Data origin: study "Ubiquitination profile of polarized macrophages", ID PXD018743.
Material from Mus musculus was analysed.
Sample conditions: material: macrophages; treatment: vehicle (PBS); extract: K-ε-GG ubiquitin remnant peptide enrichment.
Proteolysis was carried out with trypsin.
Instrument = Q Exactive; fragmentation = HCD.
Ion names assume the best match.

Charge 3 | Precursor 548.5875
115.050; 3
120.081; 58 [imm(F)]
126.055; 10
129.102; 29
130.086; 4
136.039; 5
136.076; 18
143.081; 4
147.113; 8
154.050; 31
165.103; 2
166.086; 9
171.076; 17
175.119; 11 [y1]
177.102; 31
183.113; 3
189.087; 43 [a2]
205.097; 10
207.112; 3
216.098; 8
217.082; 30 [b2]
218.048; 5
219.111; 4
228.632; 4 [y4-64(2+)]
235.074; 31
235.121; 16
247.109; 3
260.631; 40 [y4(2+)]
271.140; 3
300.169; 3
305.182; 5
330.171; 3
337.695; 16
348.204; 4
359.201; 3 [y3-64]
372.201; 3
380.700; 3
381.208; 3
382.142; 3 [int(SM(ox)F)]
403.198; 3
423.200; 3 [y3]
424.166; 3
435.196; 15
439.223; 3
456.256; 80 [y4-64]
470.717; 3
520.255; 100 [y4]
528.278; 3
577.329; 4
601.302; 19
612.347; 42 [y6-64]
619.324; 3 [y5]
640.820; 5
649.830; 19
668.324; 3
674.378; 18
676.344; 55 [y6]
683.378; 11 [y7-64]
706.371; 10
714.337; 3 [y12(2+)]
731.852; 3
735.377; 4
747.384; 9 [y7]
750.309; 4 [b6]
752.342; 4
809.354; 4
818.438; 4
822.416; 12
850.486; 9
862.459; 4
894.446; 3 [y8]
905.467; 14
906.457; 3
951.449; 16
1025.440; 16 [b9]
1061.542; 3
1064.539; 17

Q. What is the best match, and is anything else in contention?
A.
  SEGK(gg)SM(ox)FAGVPTM(ox)R, near certain

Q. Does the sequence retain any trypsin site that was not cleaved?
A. No site was missed.